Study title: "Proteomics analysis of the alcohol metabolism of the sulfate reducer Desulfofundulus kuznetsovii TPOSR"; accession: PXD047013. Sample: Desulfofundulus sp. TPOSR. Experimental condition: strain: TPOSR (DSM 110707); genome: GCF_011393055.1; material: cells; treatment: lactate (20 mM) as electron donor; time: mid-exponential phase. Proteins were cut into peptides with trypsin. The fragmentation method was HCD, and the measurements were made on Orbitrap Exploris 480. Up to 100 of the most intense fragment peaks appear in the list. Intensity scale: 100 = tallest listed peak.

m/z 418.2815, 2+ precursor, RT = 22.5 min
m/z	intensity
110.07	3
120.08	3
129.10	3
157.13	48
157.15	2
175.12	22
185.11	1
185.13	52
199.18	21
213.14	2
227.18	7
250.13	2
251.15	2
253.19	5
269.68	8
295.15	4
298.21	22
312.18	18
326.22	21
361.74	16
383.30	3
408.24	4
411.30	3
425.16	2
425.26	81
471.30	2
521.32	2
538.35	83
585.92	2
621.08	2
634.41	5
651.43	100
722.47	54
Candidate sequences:
1) LALILHR - 99%
Molecular formula: C39H70N12O8
Monoisotopic mass: 834.5440 Da
Precursor error: +5.4 ppm
Matched intensity: 96%
Bond coverage: 6 of 6
Protein: RNA-binding protein YlmH, contains S4-like domain (SAMN02745219_00669, A0A1M6CGK4)
Residues whose order the peaks leave open: none
Identified fragments:
immonium H: 110.07
a2: 157.13
y1: 175.12
b2: 185.13
internal-LI-CO: 199.18
internal-LI: 227.18
internal-LH: 251.15
y4++: 269.68
y2-NH3: 295.15
b3: 298.21
y2: 312.18
y5++: 326.22
y6++: 361.74
a4: 383.30
y3-NH3: 408.24
b4: 411.30
y3: 425.26
y4-NH3: 521.32
y4: 538.35
y5-NH3: 634.41
y5: 651.43
y6: 722.47